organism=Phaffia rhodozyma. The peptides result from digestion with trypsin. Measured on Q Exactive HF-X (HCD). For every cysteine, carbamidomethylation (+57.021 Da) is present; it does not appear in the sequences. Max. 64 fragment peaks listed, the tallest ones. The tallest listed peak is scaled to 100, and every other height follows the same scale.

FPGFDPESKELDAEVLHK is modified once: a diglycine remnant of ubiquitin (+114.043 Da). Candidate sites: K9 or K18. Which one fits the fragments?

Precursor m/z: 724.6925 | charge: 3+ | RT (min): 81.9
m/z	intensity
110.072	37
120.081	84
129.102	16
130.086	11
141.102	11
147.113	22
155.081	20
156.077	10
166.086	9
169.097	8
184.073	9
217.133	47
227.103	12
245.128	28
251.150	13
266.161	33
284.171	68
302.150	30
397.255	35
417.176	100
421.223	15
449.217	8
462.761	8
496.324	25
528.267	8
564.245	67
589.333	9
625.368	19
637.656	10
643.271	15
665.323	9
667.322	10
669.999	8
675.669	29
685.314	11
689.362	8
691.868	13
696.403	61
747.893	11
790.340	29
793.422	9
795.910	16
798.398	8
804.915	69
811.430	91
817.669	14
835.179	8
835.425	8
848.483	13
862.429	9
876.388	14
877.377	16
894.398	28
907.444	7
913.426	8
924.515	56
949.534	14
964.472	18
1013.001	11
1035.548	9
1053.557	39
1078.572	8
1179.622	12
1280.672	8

K9 fits y2 at 284.171, y6 at 696.403 and y7 at 811.430; the alternative, K18, fails to. K9 is the site: FPGFDPESK[GG]ELDAEVLHK.

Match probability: 99%
Annotated peaks: 147.113 y1; 284.171 y2; 397.255 y3; 496.324 y4; 625.368 y5; 696.403 y6; 811.430 y7; 924.515 y8; 462.761 y8^2+; 1053.557 y9; 691.868 y11^2+; 804.915 y13^2+; 862.429 y14^2+; 964.472 y16^2+; 1013.001 y17^2+; 675.669 y17^3+; 245.128 b2; 302.150 b3; 449.217 b4; 564.245 b5; 790.340 b7; 877.377 b8; 129.102 y1-H2O; 130.086 y1-NH3; 266.161 y2-H2O; 793.422 y7-H2O; 1035.548 y9-H2O; 795.910 y13-H2O^2+; 217.133 a2; 421.223 a4; 155.081 PG internal; 227.103 PE internal; 251.150 LH internal; 417.176 PGFD internal; 643.271 PGFDPE internal; 685.314 PESK[GG]E internal; 798.398 PESK[GG]EL internal; 110.072 immonium H; 120.081 immonium F